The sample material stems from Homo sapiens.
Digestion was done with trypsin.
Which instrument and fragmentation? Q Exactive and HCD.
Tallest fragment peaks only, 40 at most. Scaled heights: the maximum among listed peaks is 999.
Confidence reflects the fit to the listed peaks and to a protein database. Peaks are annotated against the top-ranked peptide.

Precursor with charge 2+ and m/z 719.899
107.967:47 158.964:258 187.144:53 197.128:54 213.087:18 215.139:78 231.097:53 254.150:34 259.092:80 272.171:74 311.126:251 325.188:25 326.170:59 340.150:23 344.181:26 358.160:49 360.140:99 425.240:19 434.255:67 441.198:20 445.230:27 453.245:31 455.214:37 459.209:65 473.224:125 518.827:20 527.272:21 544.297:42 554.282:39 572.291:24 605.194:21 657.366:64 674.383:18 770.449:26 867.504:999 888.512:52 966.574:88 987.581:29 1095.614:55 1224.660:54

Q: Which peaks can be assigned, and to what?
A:
867.504  y8
473.224  b4
360.140  TEE internal
966.574  y9
259.092  EE internal
215.139  b2
272.171  y2
434.255  y8++
459.209  TEEV internal
657.366  y6
326.170  b3-H2O
1095.614  y10
1224.660  y11
197.128  b2-H2O
187.144  a2
231.097  TE internal
358.160  EEV internal
544.297  a5
554.282  b5-H2O
455.214  b4-H2O
445.230  a4
344.181  b3
770.449  y7
572.291  b5
340.150  EEV-H2O internal
213.087  TE-H2O internal

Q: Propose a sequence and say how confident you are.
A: LTEEVPLGQSIPR
Estimated confidence: firm